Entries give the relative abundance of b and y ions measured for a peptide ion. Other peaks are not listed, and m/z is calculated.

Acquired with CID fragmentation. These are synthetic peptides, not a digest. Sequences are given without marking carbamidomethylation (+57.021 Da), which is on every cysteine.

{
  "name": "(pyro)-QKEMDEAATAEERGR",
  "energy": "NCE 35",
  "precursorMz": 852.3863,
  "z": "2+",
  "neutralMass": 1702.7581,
  "mz": [240.134, 369.177, 388.242, 408.166, 409.709, 445.228, 480.746, 494.208, 500.217, 517.284, 529.727, 545.268, 594.248, 602.781, 615.244, 646.327, 658.769, 668.302, 717.364, 732.823, 736.820, 744.287, 765.330, 796.870, 815.324, 818.411, 886.361, 889.449, 960.486, 987.409, 1058.446, 1089.528, 1187.489, 1204.555, 1316.531, 1472.632, 1529.654],
  "i": [20, 50, 160, 20, 20, 40, 190, 20, 160, 270, 10, 999, 60, 100, 340, 60, 50, 649, 80, 110, 10, 60, 30, 60, 60, 110, 30, 70, 270, 20, 30, 450, 130, 20, 50, 40, 40],
  "ann": ["b(2)", "b(3)", "y(3)", "b(7)(2+)", "y(7)(2+)", "y(8)(2+)", "y(9)(2+)", "b(9)(2+)", "b(4)", "y(4)", "b(10)(2+)", "y(10)(2+)", "b(11)(2+)", "y(11)(2+)", "b(5)", "y(5)", "b(12)(2+)", "y(12)(2+)", "y(6)", "y(13)(2+)", "b(13)(2+)", "b(6)", "b(14)(2+)", "y(14)(2+)", "b(7)", "y(7)", "b(8)", "y(8)", "y(9)", "b(9)", "b(10)", "y(10)", "b(11)", "y(11)", "b(12)", "b(13)", "b(14)"]
}

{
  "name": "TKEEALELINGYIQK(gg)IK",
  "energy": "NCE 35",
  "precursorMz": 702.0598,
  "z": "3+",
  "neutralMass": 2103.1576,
  "mz": [230.150, 244.621, 260.197, 280.140, 315.700, 336.682, 359.193, 372.242, 401.203, 453.774, 457.745, 482.285, 488.235, 502.335, 514.287, 539.306, 559.272, 571.309, 595.848, 599.819, 630.393, 652.390, 672.356, 681.351, 716.912, 737.893, 743.477, 773.454, 801.399, 801.922, 808.972, 873.493, 906.541, 914.483, 922.991, 938.015, 963.562, 979.533, 1002.062, 1027.567, 1077.605, 1141.610, 1190.689, 1198.631, 1303.773, 1361.695, 1474.779, 1602.837],
  "i": [100, 10, 90, 10, 20, 20, 60, 80, 40, 70, 170, 120, 90, 400, 120, 420, 140, 150, 170, 110, 939, 160, 500, 180, 110, 100, 999, 140, 420, 190, 120, 220, 370, 779, 170, 470, 619, 280, 20, 400, 709, 110, 60, 70, 20, 70, 30, 10],
  "ann": ["b(2)", "b(4)(2+)", "y(2)", "b(5)(2+)", "y(4)(2+)", "b(6)(2+)", "b(3)", "y(5)(2+)", "b(7)(2+)", "y(6)(2+)", "b(8)(2+)", "y(7)(2+)", "b(4)", "y(3)", "b(9)(2+)", "y(8)(2+)", "b(5)", "b(10)(2+)", "y(9)(2+)", "b(11)(2+)", "y(4)", "y(10)(2+)", "b(6)", "b(12)(2+)", "y(11)(2+)", "b(13)(2+)", "y(5)", "y(12)(2+)", "b(7)", "b(14)(2+)", "y(13)(2+)", "y(14)(2+)", "y(6)", "b(8)", "b(15)(2+)", "y(15)(2+)", "y(7)", "b(16)(2+)", "y(16)(2+)", "b(9)", "y(8)", "b(10)", "y(9)", "b(11)", "y(10)", "b(12)", "b(13)", "b(14)"]
}

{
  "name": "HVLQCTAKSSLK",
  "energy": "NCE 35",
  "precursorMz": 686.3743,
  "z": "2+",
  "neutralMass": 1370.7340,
  "mz": [237.135, 260.197, 347.229, 350.219, 367.724, 434.261, 478.277, 511.769, 513.263, 556.779, 562.356, 568.311, 613.322, 617.845, 633.393, 638.308, 734.441, 739.356, 810.393, 894.471, 938.488, 1022.530, 1025.520, 1112.552, 1135.614, 1225.636, 1234.682],
  "i": [260, 20, 40, 40, 10, 120, 90, 20, 20, 60, 40, 90, 130, 240, 170, 50, 70, 40, 160, 210, 100, 190, 170, 120, 999, 60, 50],
  "ann": ["b(2)", "y(2)", "y(3)", "b(3)", "y(7)(2+)", "y(4)", "b(4)", "y(9)(2+)", "b(9)(2+)", "b(10)(2+)", "y(5)", "y(10)(2+)", "b(11)(2+)", "y(11)(2+)", "y(6)", "b(5)", "y(7)", "b(6)", "b(7)", "y(8)", "b(8)", "y(9)", "b(9)", "b(10)", "y(10)", "b(11)", "y(11)"]
}

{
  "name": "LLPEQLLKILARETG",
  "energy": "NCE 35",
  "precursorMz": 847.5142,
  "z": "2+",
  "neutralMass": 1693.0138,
  "mz": [462.231, 468.300, 533.268, 581.329, 616.902, 621.382, 646.352, 685.904, 694.413, 734.430, 759.436, 790.972, 807.497, 809.998, 887.531, 935.592, 1000.615, 1048.677, 1113.699, 1161.760, 1232.798, 1241.758, 1370.800, 1467.853],
  "i": [20, 30, 60, 80, 10, 50, 160, 10, 70, 999, 170, 90, 40, 70, 110, 30, 70, 50, 40, 30, 10, 30, 10, 50],
  "ann": ["y(4)", "b(8)(2+)", "y(5)", "b(5)", "b(11)(2+)", "y(11)(2+)", "y(6)", "y(12)(2+)", "b(6)", "y(13)(2+)", "y(7)", "y(14)(2+)", "b(7)", "b(14)(2+)", "y(8)", "b(8)", "y(9)", "b(9)", "y(10)", "b(10)", "b(11)", "y(11)", "y(12)", "y(13)"]
}

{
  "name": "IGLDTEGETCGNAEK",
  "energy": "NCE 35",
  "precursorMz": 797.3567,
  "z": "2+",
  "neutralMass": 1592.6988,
  "mz": [276.155, 284.197, 347.193, 399.224, 454.693, 461.235, 483.203, 500.271, 518.257, 598.248, 629.314, 655.762, 678.288, 686.336, 712.304, 740.815, 779.335, 815.378, 908.378, 916.426, 965.399, 1076.456, 1094.442, 1133.478, 1195.490, 1247.521, 1310.516, 1318.558, 1423.601, 1447.601, 1480.622],
  "i": [30, 20, 40, 150, 20, 30, 20, 40, 150, 30, 120, 30, 220, 30, 120, 80, 659, 70, 150, 50, 999, 90, 390, 20, 360, 40, 210, 50, 10, 70, 20],
  "ann": ["y(2)", "b(3)", "y(3)", "b(4)", "y(8)(2+)", "y(4)", "y(9)(2+)", "b(5)", "y(5)", "y(11)(2+)", "b(6)", "y(12)(2+)", "y(6)", "b(7)", "y(13)(2+)", "y(14)(2+)", "y(7)", "b(8)", "y(8)", "b(9)", "y(9)", "b(10)", "y(10)", "b(11)", "y(11)", "b(12)", "y(12)", "b(13)", "y(13)", "b(14)", "y(14)"]
}

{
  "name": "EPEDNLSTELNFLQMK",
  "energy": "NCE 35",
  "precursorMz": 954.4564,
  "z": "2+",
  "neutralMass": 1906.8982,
  "mz": [278.153, 406.212, 519.296, 662.352, 666.364, 698.299, 719.374, 776.887, 780.407, 785.331, 841.409, 886.379, 889.935, 893.491, 1015.421, 1022.534, 1123.582, 1128.505, 1210.614, 1242.548, 1323.698, 1389.617, 1437.741, 1502.701, 1552.768, 1630.760],
  "i": [42, 137, 210, 53, 231, 63, 11, 21, 526, 21, 32, 21, 32, 431, 32, 337, 463, 42, 999, 32, 189, 32, 53, 21, 32, 21],
  "ann": ["y(2)", "y(3)", "y(4)", "y(11)(2+)", "y(5)", "b(6)", "y(12)(2+)", "y(13)(2+)", "y(6)", "b(7)", "y(14)(2+)", "b(8)", "y(15)(2+)", "y(7)", "b(9)", "y(8)", "y(9)", "b(10)", "y(10)", "b(11)", "y(11)", "b(12)", "y(12)", "b(13)", "y(13)", "b(14)"]
}

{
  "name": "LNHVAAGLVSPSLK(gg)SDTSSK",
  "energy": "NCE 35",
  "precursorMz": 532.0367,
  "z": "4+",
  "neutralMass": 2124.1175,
  "mz": [183.100, 211.616, 228.134, 234.145, 289.479, 303.672, 312.645, 321.177, 332.182, 356.184, 365.193, 388.724, 417.546, 422.225, 433.714, 438.259, 450.568, 464.262, 481.775, 488.263, 490.256, 501.288, 507.270, 537.251, 554.628, 568.641, 573.817, 582.299, 587.651, 602.323, 606.336, 624.284, 625.815, 630.359, 631.334, 633.337, 660.345, 663.357, 671.352, 675.349, 731.891, 751.428, 760.402, 776.441, 795.920, 866.421, 875.510, 949.503],
  "i": [20, 10, 20, 10, 30, 30, 20, 20, 30, 10, 20, 320, 140, 100, 70, 270, 240, 40, 170, 110, 70, 120, 170, 10, 20, 30, 70, 669, 20, 30, 120, 140, 999, 40, 40, 100, 30, 190, 80, 749, 50, 30, 160, 240, 60, 20, 30, 10],
  "ann": ["b(3)(2+)", "y(4)(2+)", "b(2)", "y(2)", "y(7)(3+)", "b(6)(2+)", "y(6)(2+)", "y(3)", "b(7)(2+)", "y(9)(3+)", "b(3)", "b(8)(2+)", "y(11)(3+)", "y(4)", "y(7)(2+)", "b(9)(2+)", "y(12)(3+)", "b(4)", "b(10)(2+)", "y(13)(3+)", "y(8)(2+)", "b(14)(3+)", "y(14)(3+)", "y(5)", "y(16)(3+)", "b(16)(3+)", "b(12)(2+)", "y(10)(2+)", "y(17)(3+)", "b(17)(3+)", "b(6)", "y(6)", "y(11)(2+)", "b(13)(2+)", "b(18)(3+)", "y(18)(3+)", "b(19)(3+)", "b(7)", "y(19)(3+)", "y(12)(2+)", "y(13)(2+)", "b(14)(2+)", "y(14)(2+)", "b(8)", "y(15)(2+)", "y(7)", "b(9)", "y(18)(2+)"]
}

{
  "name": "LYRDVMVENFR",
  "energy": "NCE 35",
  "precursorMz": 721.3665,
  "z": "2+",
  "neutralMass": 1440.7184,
  "mz": [277.155, 322.187, 389.699, 398.195, 433.256, 436.230, 439.234, 503.755, 548.283, 560.776, 565.273, 583.293, 634.311, 647.351, 664.341, 778.392, 795.382, 877.460, 894.450, 1006.503, 1009.477, 1120.546, 1165.578, 1267.614],
  "i": [50, 80, 20, 10, 180, 629, 10, 20, 639, 20, 290, 230, 60, 240, 440, 340, 699, 480, 959, 999, 919, 340, 10, 220],
  "ann": ["b(2)", "y(2)", "b(6)(2+)", "y(6)(2+)", "b(3)", "y(3)", "b(7)(2+)", "b(8)(2+)", "b(4)", "b(9)(2+)", "y(4)", "y(9)(2+)", "b(10)(2+)", "b(5)", "y(5)", "b(6)", "y(6)", "b(7)", "y(7)", "b(8)", "y(8)", "b(9)", "y(9)", "b(10)"]
}

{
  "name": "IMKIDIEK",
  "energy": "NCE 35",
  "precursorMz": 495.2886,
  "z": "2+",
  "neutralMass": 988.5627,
  "mz": [147.113, 245.132, 276.155, 357.715, 373.227, 389.239, 438.747, 486.311, 504.266, 601.338, 617.350, 714.422, 745.445, 843.464, 876.486],
  "i": [20, 110, 20, 20, 340, 180, 330, 140, 90, 160, 430, 30, 999, 100, 180],
  "ann": ["y(1)", "b(2)", "y(2)", "b(6)(2+)", "b(3)", "y(3)", "y(7)(2+)", "b(4)", "y(4)", "b(5)", "y(5)", "b(6)", "y(6)", "b(7)", "y(7)"]
}

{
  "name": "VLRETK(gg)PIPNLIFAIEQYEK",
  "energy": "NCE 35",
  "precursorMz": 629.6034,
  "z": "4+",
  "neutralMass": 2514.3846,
  "mz": [185.134, 213.160, 276.155, 284.142, 348.664, 369.261, 383.564, 405.206, 421.248, 439.219, 440.724, 459.273, 469.775, 496.968, 498.303, 514.258, 526.317, 545.991, 567.277, 569.670, 570.800, 574.843, 599.351, 607.365, 639.688, 650.379, 684.364, 688.406, 693.065, 696.320, 716.384, 732.890, 744.948, 747.419, 768.418, 789.432, 790.434, 806.113, 809.404, 818.483, 837.959, 841.489, 854.001, 880.441, 910.543, 938.542, 959.028, 975.065, 1009.552, 1027.510, 1039.094, 1120.625],
  "i": [10, 20, 50, 10, 20, 40, 20, 170, 170, 120, 110, 170, 20, 470, 70, 659, 150, 370, 190, 939, 70, 380, 70, 360, 50, 150, 30, 689, 100, 539, 20, 80, 569, 230, 30, 20, 360, 60, 370, 200, 120, 30, 999, 190, 80, 10, 10, 60, 20, 400, 130, 20],
  "ann": ["b(3)(2+)", "b(2)", "y(2)", "y(4)(2+)", "y(5)(2+)", "b(3)", "b(9)(3+)", "y(6)(2+)", "b(6)(2+)", "y(3)", "y(7)(2+)", "b(11)(3+)", "b(7)(2+)", "b(12)(3+)", "b(4)", "y(8)(2+)", "b(8)(2+)", "b(13)(3+)", "y(4)", "b(14)(3+)", "y(9)(2+)", "b(9)(2+)", "b(5)", "b(15)(3+)", "y(15)(3+)", "b(16)(3+)", "y(11)(2+)", "b(11)(2+)", "b(17)(3+)", "y(5)", "y(17)(3+)", "y(12)(2+)", "b(12)(2+)", "b(18)(3+)", "y(18)(3+)", "y(13)(2+)", "b(19)(3+)", "y(19)(3+)", "y(6)", "b(13)(2+)", "y(14)(2+)", "b(6)", "b(14)(2+)", "y(7)", "b(15)(2+)", "b(7)", "y(15)(2+)", "b(16)(2+)", "y(16)(2+)", "y(8)", "b(17)(2+)", "b(18)(2+)"]
}

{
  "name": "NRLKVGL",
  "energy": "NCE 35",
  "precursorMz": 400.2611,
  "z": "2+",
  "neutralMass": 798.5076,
  "mz": [132.102, 189.123, 271.151, 288.192, 306.203, 334.714, 384.235, 416.287, 512.330, 529.371, 611.399, 668.420],
  "i": [135, 513, 243, 216, 621, 459, 189, 81, 999, 189, 756, 81],
  "ann": ["y(1)", "y(2)", "b(2)", "y(3)", "b(5)(2+)", "b(6)(2+)", "b(3)", "y(4)", "b(4)", "y(5)", "b(5)", "b(6)"]
}

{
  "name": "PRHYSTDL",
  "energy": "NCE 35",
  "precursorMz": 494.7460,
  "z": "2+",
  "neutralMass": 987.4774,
  "mz": [247.129, 254.161, 321.161, 348.177, 371.685, 391.220, 429.199, 435.209, 554.283, 598.272, 641.315, 735.331, 742.363, 857.390],
  "i": [40, 40, 20, 20, 40, 40, 999, 20, 100, 20, 60, 30, 40, 30],
  "ann": ["y(2)", "b(2)", "b(5)(2+)", "y(3)", "b(6)(2+)", "b(3)", "b(7)(2+)", "y(4)", "b(4)", "y(5)", "b(5)", "y(6)", "b(6)", "b(7)"]
}

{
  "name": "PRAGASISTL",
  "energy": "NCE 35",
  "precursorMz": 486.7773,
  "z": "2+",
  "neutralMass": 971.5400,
  "mz": [227.132, 233.150, 254.161, 270.648, 320.182, 325.198, 327.190, 370.706, 382.220, 421.230, 433.266, 438.251, 453.257, 520.298, 540.289, 648.356, 653.373, 719.393, 740.405, 841.453],
  "i": [27, 270, 40, 27, 189, 27, 67, 95, 27, 999, 67, 13, 135, 54, 95, 13, 554, 27, 486, 324],
  "ann": ["b(5)(2+)", "y(2)", "b(2)", "b(6)(2+)", "y(3)", "b(3)", "b(7)(2+)", "b(8)(2+)", "b(4)", "b(9)(2+)", "y(4)", "y(9)(2+)", "b(5)", "y(5)", "b(6)", "y(7)", "b(7)", "y(8)", "b(8)", "b(9)"]
}

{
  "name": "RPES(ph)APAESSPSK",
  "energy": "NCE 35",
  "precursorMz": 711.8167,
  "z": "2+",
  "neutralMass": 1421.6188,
  "mz": [234.145, 254.161, 331.198, 383.204, 401.701, 418.230, 459.689, 505.262, 621.239, 633.766, 634.304, 789.329, 802.394, 873.431, 918.372, 1005.404, 1040.430, 1092.436, 1169.472, 1266.525, 1276.521],
  "i": [30, 779, 430, 150, 20, 140, 10, 430, 60, 70, 60, 60, 480, 420, 190, 30, 999, 50, 310, 30, 10],
  "ann": ["y(2)", "b(2)", "y(3)", "b(3)", "y(8)(2+)", "y(4)", "b(8)(2+)", "y(5)", "b(5)", "y(12)(2+)", "y(6)", "b(7)", "y(8)", "y(9)", "b(8)", "b(9)", "y(10)", "b(10)", "y(11)", "y(12)", "b(12)"]
}